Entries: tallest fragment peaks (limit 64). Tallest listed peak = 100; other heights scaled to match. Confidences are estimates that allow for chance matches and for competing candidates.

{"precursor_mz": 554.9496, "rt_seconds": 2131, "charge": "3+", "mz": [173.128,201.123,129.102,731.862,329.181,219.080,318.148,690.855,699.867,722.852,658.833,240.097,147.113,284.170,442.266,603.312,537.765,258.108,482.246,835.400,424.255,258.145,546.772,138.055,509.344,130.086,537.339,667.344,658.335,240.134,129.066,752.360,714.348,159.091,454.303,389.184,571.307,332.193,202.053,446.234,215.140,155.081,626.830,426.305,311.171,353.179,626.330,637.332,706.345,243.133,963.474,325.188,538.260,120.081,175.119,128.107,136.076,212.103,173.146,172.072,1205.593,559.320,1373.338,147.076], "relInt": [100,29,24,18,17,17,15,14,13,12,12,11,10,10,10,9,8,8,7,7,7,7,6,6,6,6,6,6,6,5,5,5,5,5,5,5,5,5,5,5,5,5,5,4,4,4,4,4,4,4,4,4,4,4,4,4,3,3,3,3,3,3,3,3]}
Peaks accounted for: y1 = 147.113 | y3 = 332.193 | y4 = 446.234 | y5 = 559.320 | y6 = 706.345 | y7 = 835.400 | y8²⁺ = 482.246 | y9²⁺ = 546.772 | y10²⁺ = 603.312 | y11²⁺ = 667.344 | y12²⁺ = 731.862 | b2 = 201.123 | b5 = 571.307 | y1-H2O = 129.102 | y1-NH3 = 130.086 | y2-NH3 = 258.145 | y9-H2O²⁺ = 537.765 | y9-NH3²⁺ = 538.260 | y11-H2O²⁺ = 658.335 | y11-NH3²⁺ = 658.833 | y12-CH4SO²⁺ = 699.867 | y12-H2O²⁺ = 722.852 | a2 = 173.128 | int(NG) = 172.072 | int(IE-CO) = 215.140 | int(EQ-H2O) = 240.097 | int(IE) = 243.133 | int(EQ) = 258.108
Best hit: SIEQLEKEM(ox)LNGQK
Conf.: 0.99
Mods: oxidation on M9; Formula: C69H119N19O26S; Monoisotopic mass: 1661.8294 Da; Explained intensity: 61%; Bonds covered: 11 of 13; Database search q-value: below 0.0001; Source protein: Glycerol-3-phosphate dehydrogenase [NAD(+)], cytoplasmic (GPD1, Q5EA88); Position in protein: 283-296; Organism: Bos taurus

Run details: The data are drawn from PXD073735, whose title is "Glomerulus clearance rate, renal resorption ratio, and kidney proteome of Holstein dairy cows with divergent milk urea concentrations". The sample was taken from Bos taurus. The protease here was trypsin. The instrument used was Q Exactive HF.